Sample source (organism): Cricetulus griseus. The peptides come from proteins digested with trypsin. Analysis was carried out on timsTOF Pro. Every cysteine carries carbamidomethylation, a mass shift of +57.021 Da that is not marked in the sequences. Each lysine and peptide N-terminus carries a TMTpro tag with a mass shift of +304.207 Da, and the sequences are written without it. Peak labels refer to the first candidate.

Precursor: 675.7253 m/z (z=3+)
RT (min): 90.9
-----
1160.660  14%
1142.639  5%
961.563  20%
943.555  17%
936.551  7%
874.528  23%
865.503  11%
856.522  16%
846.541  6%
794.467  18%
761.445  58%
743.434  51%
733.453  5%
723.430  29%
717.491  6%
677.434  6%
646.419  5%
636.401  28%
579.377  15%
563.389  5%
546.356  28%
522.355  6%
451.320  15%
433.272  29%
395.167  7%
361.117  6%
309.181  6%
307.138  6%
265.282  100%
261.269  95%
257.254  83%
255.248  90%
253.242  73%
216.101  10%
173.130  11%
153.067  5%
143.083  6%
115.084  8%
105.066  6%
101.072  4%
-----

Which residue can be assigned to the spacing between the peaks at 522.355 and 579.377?
Gap: 57.022 | Match: glycine (G) | Residue mass: 57.021

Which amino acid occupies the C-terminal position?
Lysine, i.e. K.

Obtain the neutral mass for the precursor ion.
Result 2024.154 Da; calc: (m/z − 1.00728) × 3.

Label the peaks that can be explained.
451.320 [y1 +K] | 522.355 [y2 +A] | 579.377 [y3 +G] | 636.401 [y4 +G] | 723.430 [y5 +S] | 794.467 [y6 +A] | 865.503 [y7 +A] | 433.272 [b1 +Q] | 546.356 [b2 +L] | 761.445 [b4 +QS] | 874.528 [b5 +I] | 961.563 [b6 +S] | 1160.660 [b8 +QA] | 743.434 [b4-H2O] | 856.522 [b5-H2O] | 943.555 [b6-H2O] | 1142.639 [b8-H2O] | 646.419 [a3] | 733.453 [a4] | 143.083 [AA internal] | 101.072 [imm. Q]

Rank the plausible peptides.
QLQSISQAAASGGAK
Chance of being right: 0.99

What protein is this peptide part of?
Cytoplasmic dynein 1 heavy chain 1 (Dync1h1, A0A8C2QIZ6), residues 4492 to 4506 (other genes whose proteins hold it: 2).

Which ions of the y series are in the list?
y1, y2, y3, y4, y5, y6 and y7.

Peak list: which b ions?
b1, b2, b4, b5, b6 and b8.